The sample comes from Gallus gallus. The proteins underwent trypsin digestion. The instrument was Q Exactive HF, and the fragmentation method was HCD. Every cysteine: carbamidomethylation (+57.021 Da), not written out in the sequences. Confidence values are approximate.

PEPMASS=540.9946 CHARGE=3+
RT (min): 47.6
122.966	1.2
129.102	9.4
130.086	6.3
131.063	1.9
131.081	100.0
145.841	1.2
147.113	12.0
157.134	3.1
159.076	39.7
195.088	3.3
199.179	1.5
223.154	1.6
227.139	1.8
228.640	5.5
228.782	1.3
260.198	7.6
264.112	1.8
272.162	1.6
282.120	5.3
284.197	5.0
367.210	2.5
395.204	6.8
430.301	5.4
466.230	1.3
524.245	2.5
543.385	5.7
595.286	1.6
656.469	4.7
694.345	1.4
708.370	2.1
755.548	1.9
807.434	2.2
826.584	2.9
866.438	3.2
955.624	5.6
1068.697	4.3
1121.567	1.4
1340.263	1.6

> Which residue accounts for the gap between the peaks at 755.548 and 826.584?
Observed 71.036, residue mass 71.037, matched to alanine (A).

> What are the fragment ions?
147.113 → y1+ +K
260.198 → y2+ +L
430.301 → y4+ +GL
543.385 → y5+ +L
656.469 → y6+ +I
755.548 → y7+ +V
826.584 → y8+ +A
955.624 → y9+ +E
1068.697 → y10+ +L
159.076 → b2+ +SA
272.162 → b3+ +L
866.438 → b9+
129.102 → y1-H2O+
130.086 → y1-NH3+
131.081 → a2+
195.088 → internal-GH
264.112 → internal-SGH-H2O
282.120 → internal-SGH
284.197 → internal-AVI
395.204 → internal-LSGH

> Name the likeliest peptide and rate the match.
- SALSGHLEAVILGLLK (0.99)

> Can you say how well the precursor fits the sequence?
Calculated m/z 540.9943 implies an error of +0.6 ppm.

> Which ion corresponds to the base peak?
m/z 131.081 is assigned as a2+, that is, the first 2 residues (SA), charge 1+, minus CO.

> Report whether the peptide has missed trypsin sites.
Missed cleavages: none.

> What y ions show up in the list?
y1, y2, y4, y5, y6, y7, y8, y9 and y10.